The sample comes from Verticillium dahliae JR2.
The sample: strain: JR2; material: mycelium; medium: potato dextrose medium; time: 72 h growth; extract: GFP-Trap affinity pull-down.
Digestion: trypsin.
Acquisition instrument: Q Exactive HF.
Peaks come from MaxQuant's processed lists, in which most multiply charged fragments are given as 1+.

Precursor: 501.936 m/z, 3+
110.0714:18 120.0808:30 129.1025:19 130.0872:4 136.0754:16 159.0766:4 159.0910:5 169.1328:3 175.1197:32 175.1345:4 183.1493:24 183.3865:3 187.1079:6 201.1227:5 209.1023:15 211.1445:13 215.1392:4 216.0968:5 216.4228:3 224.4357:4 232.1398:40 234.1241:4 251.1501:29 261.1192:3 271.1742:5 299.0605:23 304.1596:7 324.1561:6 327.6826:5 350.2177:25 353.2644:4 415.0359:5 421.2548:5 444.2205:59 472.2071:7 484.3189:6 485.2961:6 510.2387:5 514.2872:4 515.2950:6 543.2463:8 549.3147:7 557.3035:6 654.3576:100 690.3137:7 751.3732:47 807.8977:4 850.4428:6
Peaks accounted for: [(110.0714, "imm. H"), (159.0766, "internal AS"), (175.1197, "y1"), (183.1493, "internal PL-CO"), (211.1445, "internal PL"), (216.0968, "internal GAS"), (232.1398, "y2"), (251.1501, "b2"), (327.6826, "y6(2+)"), (350.2177, "b3"), (421.2548, "b4"), (444.2205, "y4"), (549.3147, "b6"), (557.3035, "y5"), (654.3576, "y6"), (751.3732, "b8"), (850.4428, "b9")]
Suggested sequence: LHVAGASDVPLPDGR [confident, 99%]
Modifications: none; Elemental formula: C65H106N20O21; Monoisotopic mass: 1502.7841 Da; Bonds covered: 10 of 14; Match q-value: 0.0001